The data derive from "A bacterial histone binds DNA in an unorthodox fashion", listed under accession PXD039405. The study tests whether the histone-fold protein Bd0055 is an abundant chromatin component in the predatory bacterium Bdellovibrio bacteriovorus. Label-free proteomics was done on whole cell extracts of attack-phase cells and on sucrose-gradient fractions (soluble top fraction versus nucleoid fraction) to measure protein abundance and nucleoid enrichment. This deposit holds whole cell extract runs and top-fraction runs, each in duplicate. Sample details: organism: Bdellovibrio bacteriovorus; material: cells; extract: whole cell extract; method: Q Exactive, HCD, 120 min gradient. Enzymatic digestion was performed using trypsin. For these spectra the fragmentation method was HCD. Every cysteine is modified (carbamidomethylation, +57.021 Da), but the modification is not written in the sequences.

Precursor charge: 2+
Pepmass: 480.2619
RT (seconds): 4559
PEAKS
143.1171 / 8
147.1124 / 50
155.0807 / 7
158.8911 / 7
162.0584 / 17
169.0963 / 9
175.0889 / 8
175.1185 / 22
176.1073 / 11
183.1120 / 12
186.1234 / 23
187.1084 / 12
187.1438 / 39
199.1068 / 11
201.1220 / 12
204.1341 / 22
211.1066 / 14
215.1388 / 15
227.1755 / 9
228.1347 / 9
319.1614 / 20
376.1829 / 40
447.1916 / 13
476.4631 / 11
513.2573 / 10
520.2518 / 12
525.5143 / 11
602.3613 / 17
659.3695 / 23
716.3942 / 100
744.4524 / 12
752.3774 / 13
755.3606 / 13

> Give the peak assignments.
716.3942 y8+, 147.1124 y1+, 376.1829 y4+, 659.3695 y7+, 186.1234 y2-H2O+, 204.1341 y2+, 319.1614 y3+, 187.1084 y2-NH3+, 228.1347 internal-GGI, 227.1755 internal-IL

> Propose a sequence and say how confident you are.
SGVGGILGDGK (prob. 99%)